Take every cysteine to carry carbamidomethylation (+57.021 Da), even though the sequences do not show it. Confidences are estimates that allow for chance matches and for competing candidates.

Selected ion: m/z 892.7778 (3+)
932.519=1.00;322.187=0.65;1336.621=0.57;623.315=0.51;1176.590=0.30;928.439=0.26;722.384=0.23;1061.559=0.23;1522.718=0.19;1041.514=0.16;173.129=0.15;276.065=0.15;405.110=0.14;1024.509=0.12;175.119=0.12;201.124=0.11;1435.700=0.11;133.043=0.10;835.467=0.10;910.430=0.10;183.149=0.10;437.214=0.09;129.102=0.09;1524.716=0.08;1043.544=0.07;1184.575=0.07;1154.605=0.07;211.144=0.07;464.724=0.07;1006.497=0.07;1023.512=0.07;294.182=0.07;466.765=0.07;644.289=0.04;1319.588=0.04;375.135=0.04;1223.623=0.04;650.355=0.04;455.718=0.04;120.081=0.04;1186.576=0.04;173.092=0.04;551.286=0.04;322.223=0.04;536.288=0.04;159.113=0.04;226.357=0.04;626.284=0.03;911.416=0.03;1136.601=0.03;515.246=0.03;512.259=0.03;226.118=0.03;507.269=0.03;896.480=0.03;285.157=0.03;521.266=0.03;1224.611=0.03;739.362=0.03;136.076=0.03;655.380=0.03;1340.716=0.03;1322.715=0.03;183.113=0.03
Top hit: EAADKELNGILSVCDEPLVSVDFR
Confidence in the match: near certain
Modified residues: only the fixed ones | Mass error: +0.1 ppm | Backbone bonds with an ion: 17 of 23 | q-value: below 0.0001 | Protein: Glyceraldehyde-3-phosphate dehydrogenase (LOC101266713, A0A3Q7FWE8) | Location: 327-350 | Measured neutral mass: 2675.312 Da | Order not fixed by the main ion series: E1-K5, L7-G9
Fragment annotation:
  120.081 imm. F
  133.043 imm. C(cam)
  173.092 a2+
  173.129 int(LS-CO)
  175.119 y1+
  183.113 int(LS-H2O)
  183.149 int(PL-CO)
  201.124 int(LS)
  211.144 int(PL)
  276.065 int(CD)
  285.157 int(LNG)
  322.187 y2+
  375.135 int(VCD)
  405.110 int(CDE)
  437.214 y3+
  455.718 b9-H2O++
  464.724 b9++
  466.765 y8++
  512.259 b10-H2O++
  515.246 b5+
  521.266 b10++
  536.288 y4+
  623.315 y5+
  626.284 b6-H2O+
  644.289 b6+
  722.384 y6+
  739.362 b7-H2O+
  835.467 y7+
  910.430 b9-H2O+
  911.416 b9-NH3+
  928.439 b9+
  932.519 y8+
  1023.512 b10-H2O+
  1041.514 b10+
  1043.544 y9-H2O+
  1061.559 y9+
  1136.601 b11-H2O+
  1154.605 b11+
  1176.590 y10+
  1223.623 b12-H2O+
  1224.611 b12-NH3+
  1319.588 y11-NH3+
  1336.621 y11+
  1340.716 b13+
  1435.700 y12+
  1522.718 y13+

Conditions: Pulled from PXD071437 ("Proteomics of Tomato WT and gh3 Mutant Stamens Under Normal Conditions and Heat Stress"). Origin (species): Solanum lycopersicum. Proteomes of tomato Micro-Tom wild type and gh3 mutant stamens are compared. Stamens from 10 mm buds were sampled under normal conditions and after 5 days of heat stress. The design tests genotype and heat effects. Sample conditions: strain: Micro-Tom; material: stamens from 10 mm floral buds. Digestion enzyme: trypsin. Data acquired on Q Exactive.